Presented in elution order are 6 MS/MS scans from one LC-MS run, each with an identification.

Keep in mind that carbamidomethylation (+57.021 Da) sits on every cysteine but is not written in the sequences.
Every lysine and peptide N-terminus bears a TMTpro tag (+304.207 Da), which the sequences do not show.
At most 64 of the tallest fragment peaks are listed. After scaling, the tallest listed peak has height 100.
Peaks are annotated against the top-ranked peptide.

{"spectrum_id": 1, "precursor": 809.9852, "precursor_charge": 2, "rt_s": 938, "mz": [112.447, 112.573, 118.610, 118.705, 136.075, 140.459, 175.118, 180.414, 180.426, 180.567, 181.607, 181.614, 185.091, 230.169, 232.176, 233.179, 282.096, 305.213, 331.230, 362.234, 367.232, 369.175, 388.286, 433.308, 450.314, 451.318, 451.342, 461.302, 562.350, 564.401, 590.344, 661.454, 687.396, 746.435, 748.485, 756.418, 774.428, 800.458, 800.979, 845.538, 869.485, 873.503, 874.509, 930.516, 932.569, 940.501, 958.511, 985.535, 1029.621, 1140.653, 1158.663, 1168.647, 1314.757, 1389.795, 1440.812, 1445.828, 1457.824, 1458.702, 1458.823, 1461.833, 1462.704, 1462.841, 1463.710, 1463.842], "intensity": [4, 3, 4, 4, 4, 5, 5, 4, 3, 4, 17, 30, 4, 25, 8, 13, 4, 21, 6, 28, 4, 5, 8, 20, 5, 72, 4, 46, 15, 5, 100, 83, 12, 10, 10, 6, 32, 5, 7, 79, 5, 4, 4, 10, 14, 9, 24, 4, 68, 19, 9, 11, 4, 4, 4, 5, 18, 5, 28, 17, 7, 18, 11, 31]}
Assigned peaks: 185.091: internal PS; 305.213: intact tag; 362.234: b1; 369.175: internal PSPS; 433.308: a2; 451.318: y1; 461.302: b2; 562.350: a3; 564.401: y2; 590.344: b3; 661.454: y3; 687.396: b4; 746.435: a5; 748.485: y4; 756.418: b5-18; 774.428: b5; 800.979: parent-18^2+; 845.538: y5; 930.516: a7; 932.569: y6; 940.501: b7-18; 958.511: b7; 1029.621: y7; 1140.653: y8-18; 1158.663: y8; 1168.647: b9
Likeliest peptide: GVEPSPSPIK
Confidence in the match: very high
Competing matches: nothing close

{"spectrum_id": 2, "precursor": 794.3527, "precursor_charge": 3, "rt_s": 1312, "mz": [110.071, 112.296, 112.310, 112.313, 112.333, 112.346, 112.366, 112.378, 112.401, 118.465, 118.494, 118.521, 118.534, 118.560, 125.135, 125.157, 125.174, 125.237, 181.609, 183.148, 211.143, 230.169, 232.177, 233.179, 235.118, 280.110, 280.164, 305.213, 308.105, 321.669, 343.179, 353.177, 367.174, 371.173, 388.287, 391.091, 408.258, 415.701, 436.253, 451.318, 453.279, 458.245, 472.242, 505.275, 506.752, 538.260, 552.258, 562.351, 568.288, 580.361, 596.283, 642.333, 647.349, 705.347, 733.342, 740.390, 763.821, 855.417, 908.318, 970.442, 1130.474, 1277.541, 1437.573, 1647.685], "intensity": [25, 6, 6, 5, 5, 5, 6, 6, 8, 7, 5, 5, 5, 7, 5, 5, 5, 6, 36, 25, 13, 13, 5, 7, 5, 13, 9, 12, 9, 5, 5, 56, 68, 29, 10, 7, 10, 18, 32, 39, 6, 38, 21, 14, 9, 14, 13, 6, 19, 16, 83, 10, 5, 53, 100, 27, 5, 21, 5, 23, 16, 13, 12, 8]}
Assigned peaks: 110.071: Imm-H; 183.148: internal PL-28; 211.143: internal PL; 235.118: internal HP; 280.110: internal CF-28; 305.213: intact tag; 308.105: internal CF; 367.174: b3^2+; 371.173: internal PLC; 391.091: internal CDD; 408.258: a1; 415.701: b4^2+; 436.253: b1; 451.318: y1; 472.242: b5^2+; 552.258: b6^2+; 562.351: y2-18; 568.288: a2; 580.361: y2; 596.283: b2; 705.347: a3; 733.342: b3; 740.390: y3; 855.417: y4; 970.442: y5; 1130.474: y6; 1277.541: y7; 1437.573: y8
Likeliest peptide: MCHPLCFCDDCEK with an M+1 precursor
Confidence in the match: very high
Competing matches: nothing close

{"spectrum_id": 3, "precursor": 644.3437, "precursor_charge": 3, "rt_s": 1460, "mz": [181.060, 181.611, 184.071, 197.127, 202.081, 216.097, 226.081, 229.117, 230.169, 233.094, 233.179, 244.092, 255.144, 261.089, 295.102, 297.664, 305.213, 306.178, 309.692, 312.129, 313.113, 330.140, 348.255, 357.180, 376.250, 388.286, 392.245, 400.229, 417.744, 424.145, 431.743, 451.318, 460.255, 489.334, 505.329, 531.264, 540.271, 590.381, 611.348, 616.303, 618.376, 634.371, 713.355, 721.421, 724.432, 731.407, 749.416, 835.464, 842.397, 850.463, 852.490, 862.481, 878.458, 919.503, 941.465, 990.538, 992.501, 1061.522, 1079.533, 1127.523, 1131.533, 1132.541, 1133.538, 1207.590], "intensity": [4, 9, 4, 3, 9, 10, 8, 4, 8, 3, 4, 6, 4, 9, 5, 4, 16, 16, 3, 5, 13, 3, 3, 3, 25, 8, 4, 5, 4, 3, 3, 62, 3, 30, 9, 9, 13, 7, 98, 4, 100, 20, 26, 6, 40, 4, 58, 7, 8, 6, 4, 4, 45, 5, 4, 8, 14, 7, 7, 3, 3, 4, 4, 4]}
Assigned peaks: 255.144: y2-17; 305.213: intact tag; 357.180: y7^2+; 392.245: b1; 400.229: y4; 505.329: b2; 616.303: y6; 634.371: b3; 713.355: y7; 842.397: y8; 862.481: b5; 919.503: b6; 941.465: y9; 990.538: b7
Likeliest peptide: SLELN[Deamidated]GAVEPSEGAPR
Confidence in the match: high
Competing matches: nothing close

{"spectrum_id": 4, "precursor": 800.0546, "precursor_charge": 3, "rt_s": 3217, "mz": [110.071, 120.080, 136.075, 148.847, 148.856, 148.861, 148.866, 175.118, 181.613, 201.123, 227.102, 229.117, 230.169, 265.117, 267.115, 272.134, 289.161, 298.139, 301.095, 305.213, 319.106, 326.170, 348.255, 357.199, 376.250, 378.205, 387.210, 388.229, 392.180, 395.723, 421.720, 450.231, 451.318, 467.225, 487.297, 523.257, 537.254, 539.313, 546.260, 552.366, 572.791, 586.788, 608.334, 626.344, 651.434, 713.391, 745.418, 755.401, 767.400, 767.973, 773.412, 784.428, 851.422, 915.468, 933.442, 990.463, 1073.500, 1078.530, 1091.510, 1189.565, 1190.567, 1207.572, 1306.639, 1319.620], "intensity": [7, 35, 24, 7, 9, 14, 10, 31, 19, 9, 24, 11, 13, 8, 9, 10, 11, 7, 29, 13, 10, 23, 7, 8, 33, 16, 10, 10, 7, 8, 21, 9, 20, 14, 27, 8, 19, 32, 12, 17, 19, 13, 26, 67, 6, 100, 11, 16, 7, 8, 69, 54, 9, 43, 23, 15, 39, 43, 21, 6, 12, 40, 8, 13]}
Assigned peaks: 120.080: Imm-F; 136.075: Imm-Y; 175.118: y1; 201.123: internal TV; 227.102: internal PE; 229.117: internal VE; 272.134: y2-17; 289.161: y2; 298.139: internal APE; 301.095: internal CGT-18; 305.213: intact tag; 319.106: internal CGT; 326.170: internal PEV; 348.255: a1; 357.199: y6^2+; 376.250: b1; 388.229: y3; 392.180: internal VEY; 487.297: y4; 539.313: b2; 608.334: b3-18; 626.344: b3; 713.391: y6; 745.418: a4; 755.401: b4-18; 767.400: y7-17; 773.412: b4; 784.428: y7; 915.468: y8; 933.442: b5; 990.463: b6; 1073.500: b7-18; 1078.530: y9; 1091.510: b7; 1189.565: y10-18; 1190.567: y10-18 isotope; 1207.572: y10; 1306.639: y11; 1319.620: b9
Likeliest peptide: AYSFCGTVEYMAPEVVNR with an M+1 precursor
Confidence in the match: very high
Competing matches: nothing close

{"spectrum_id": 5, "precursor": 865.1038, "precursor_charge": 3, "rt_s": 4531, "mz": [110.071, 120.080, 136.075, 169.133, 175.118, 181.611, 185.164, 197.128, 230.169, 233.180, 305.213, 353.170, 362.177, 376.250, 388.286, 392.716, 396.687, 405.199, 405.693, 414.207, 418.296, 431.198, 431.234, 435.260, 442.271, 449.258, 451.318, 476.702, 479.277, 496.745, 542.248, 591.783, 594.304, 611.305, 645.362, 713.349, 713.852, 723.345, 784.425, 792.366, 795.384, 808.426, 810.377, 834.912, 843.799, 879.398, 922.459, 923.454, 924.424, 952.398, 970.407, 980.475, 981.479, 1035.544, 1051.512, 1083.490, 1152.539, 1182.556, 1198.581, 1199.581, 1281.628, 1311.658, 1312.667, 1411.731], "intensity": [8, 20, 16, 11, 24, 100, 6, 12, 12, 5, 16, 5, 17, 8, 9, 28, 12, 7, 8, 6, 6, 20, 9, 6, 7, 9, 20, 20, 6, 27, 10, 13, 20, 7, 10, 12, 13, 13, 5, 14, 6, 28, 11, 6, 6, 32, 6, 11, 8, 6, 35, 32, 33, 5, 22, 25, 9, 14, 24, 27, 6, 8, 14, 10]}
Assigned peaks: 120.080: Imm-F; 136.075: Imm-Y; 175.118: y1; 305.213: intact tag; 414.207: y4-17; 431.234: y4; 479.277: b2; 594.304: b3; 645.362: y6; 723.345: b4; 792.366: b5-18; 808.426: y7; 810.377: b5; 923.454: y8; 952.398: b6-18; 970.407: b6; 980.475: y9; 981.479: y9 isotope; 1051.512: y10; 1083.490: b7; 1182.556: b8; 1198.581: y11; 1199.581: y11 isotope; 1281.628: b9; 1311.658: y12; 1312.667: y12 isotope
Likeliest peptide: SSDESCLVVLFAGDYTIANAR with an M+1 precursor
Confidence in the match: very high
Competing matches: nothing close

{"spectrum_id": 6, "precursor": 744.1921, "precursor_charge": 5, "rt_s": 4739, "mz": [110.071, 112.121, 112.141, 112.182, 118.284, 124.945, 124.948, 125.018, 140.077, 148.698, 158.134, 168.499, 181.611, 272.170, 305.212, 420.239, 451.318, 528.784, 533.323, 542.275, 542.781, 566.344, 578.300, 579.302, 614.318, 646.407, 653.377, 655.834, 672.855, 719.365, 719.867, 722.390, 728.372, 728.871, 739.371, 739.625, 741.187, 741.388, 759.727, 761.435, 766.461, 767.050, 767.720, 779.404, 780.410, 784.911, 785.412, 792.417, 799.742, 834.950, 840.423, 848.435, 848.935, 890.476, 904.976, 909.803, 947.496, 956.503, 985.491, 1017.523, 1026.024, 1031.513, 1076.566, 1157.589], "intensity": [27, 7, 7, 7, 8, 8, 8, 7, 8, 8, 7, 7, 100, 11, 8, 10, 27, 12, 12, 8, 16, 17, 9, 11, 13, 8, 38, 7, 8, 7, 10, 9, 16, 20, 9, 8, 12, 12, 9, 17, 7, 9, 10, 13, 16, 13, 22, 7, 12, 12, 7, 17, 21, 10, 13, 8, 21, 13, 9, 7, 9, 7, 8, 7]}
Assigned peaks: 110.071: Imm-H; 305.212: intact tag; 420.239: b1; 451.318: y1; 533.323: b2; 542.781: b7^2+; 566.344: y2; 578.300: b8^2+; 646.407: b3; 653.377: y3; 719.365: b11-18^2+; 719.867: b11-18^2+ isotope; 728.372: b11^2+; 728.871: b11^2+ isotope; 761.435: b4; 766.461: y4; 779.404: y11^2+; 784.911: b12^2+; 785.412: b12^2+ isotope; 890.476: b5; 947.496: b6
Likeliest peptide: DLIDEGHAATQLVNQLHDVVVENNLSDK, carrying a sodium ion in place of a proton (+21.982 Da) at an undetermined site
Confidence in the match: high
Competing matches: nothing close

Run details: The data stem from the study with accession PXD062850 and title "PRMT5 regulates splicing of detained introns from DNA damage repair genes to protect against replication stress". The sample derives from Homo sapiens. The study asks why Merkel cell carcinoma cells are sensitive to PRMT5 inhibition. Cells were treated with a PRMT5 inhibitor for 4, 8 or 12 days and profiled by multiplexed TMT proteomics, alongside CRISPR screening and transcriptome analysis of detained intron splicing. Proteins were digested with trypsin. Acquisition: HCD on Orbitrap Eclipse.